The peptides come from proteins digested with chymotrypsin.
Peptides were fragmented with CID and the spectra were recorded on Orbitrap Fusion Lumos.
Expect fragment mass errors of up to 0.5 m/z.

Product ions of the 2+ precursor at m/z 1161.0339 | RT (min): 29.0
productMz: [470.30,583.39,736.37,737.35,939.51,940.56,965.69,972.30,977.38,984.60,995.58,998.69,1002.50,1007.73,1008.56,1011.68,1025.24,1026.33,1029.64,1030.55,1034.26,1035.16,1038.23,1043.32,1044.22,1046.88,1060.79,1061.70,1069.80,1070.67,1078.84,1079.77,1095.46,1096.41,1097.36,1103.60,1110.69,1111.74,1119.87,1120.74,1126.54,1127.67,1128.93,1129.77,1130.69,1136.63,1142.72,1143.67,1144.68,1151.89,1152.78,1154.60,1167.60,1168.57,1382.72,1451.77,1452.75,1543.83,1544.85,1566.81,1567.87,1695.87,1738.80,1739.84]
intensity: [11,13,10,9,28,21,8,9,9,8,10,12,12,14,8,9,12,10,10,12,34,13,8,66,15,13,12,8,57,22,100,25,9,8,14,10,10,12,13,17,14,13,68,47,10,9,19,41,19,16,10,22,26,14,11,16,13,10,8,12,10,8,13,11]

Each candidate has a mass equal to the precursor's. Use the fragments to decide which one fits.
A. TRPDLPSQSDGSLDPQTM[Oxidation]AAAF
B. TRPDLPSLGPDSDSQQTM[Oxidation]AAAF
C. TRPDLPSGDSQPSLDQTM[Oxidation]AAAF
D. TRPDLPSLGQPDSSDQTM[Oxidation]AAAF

Option: C; peptide: TRPDLPSGDSQPSLDQTM[Oxidation]AAAF. Per candidate, the matched b and y ions number 12 for A, 10 for B, 16 for C and 11 for D.

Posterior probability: 99%
What each peak is: 470.30 -> b4 | 583.39 -> b5 | 939.51 -> b9 | 940.56 -> b9 13C | 1034.26 -> b20-H2O²⁺ | 1043.32 -> b20²⁺ | 1078.84 -> b21²⁺ | 1110.69 -> y21²⁺ | 1136.63 -> b11-H2O | 1154.60 -> b11 | 1167.60 -> y11 | 1168.57 -> y11 13C | 1382.72 -> y13 | 1451.77 -> b14 | 1452.75 -> b14 13C | 1566.81 -> b15 | 1567.87 -> b15 13C | 1738.80 -> y17 | 1739.84 -> y17 13C